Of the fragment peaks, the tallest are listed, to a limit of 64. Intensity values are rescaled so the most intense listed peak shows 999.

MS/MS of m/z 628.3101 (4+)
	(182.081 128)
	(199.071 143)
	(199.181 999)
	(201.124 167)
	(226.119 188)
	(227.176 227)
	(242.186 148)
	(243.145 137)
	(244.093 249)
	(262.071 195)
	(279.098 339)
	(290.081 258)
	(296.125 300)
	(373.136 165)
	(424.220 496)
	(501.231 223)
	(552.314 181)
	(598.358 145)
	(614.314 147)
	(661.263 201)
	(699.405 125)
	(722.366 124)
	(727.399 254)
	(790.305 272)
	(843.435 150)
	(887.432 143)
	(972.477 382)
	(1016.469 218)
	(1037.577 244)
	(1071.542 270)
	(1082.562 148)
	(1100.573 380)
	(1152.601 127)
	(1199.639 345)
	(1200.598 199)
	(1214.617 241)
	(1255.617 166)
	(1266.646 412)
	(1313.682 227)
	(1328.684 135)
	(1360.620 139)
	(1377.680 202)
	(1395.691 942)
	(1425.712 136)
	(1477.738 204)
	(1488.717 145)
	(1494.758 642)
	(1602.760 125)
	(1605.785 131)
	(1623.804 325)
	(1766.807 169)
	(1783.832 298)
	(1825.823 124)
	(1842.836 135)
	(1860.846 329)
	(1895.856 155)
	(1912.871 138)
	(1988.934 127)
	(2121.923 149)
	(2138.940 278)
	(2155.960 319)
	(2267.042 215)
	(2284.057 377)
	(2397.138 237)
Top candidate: LLKNEEC(cam)EVENDRISEKKNY, probability 99%
Mods: carbamidomethylation on C7 | Bonds covered: 15 of 19 | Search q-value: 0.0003
What each peak is:
	(182.081 128) <y1>
	(199.071 143) <none>
	(199.181 999) <a2>
	(201.124 167) <internal IS>
	(226.119 188) <none>
	(227.176 227) <b2>
	(242.186 148) <internal LK>
	(243.145 137) <internal KN>
	(244.093 249) <internal NE>
	(262.071 195) <none>
	(279.098 339) <y2-NH3>
	(290.081 258) <internal EC(cam)>
	(296.125 300) <y2>
	(373.136 165) <internal NEE>
	(424.220 496) <y3>
	(501.231 223) <internal KNEE>
	(552.314 181) <y4>
	(598.358 145) <b5>
	(614.314 147) <none>
	(661.263 201) <none>
	(699.405 125) <a6>
	(722.366 124) <none>
	(727.399 254) <b6>
	(790.305 272) <none>
	(843.435 150) <none>
	(887.432 143) <b7>
	(972.477 382) <none>
	(1016.469 218) <b8>
	(1037.577 244) <y8>
	(1071.542 270) <none>
	(1082.562 148) <none>
	(1100.573 380) <none>
	(1152.601 127) <y9>
	(1199.639 345) <none>
	(1200.598 199) <none>
	(1214.617 241) <none>
	(1255.617 166) <p 2+>
	(1266.646 412) <y10>
	(1313.682 227) <none>
	(1328.684 135) <none>
	(1360.620 139) <none>
	(1377.680 202) <y11-H2O>
	(1395.691 942) <y11>
	(1425.712 136) <none>
	(1477.738 204) <y12-NH3>
	(1488.717 145) <none>
	(1494.758 642) <y12>
	(1602.760 125) <none>
	(1605.785 131) <y13-H2O>
	(1623.804 325) <y13>
	(1766.807 169) <y14-NH3>
	(1783.832 298) <y14>
	(1825.823 124) <none>
	(1842.836 135) <none>
	(1860.846 329) <none>
	(1895.856 155) <y15-NH3>
	(1912.871 138) <y15>
	(1988.934 127) <none>
	(2121.923 149) <none>
	(2138.940 278) <y17-NH3>
	(2155.960 319) <y17>
	(2267.042 215) <y18-NH3>
	(2284.057 377) <y18>
	(2397.138 237) <y19>

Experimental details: The origin of the sample is Caenorhabditis elegans. Sample details: strain: syp-4::ha(ie29); gfp::cosa-1(meIs8); genotype: HA-tagged SYP-4, GFP-tagged COSA-1; material: meiotic nuclei from germline; time: young adult (48 hours after L1); medium: peptone-enriched nematode growth medium with E. coli OP50; treatment: bait: anti-HA antibody (SYP-4::HA); extract: anti-HA immunoprecipitation, in-gel digestion. Proteolysis: chymotrypsin.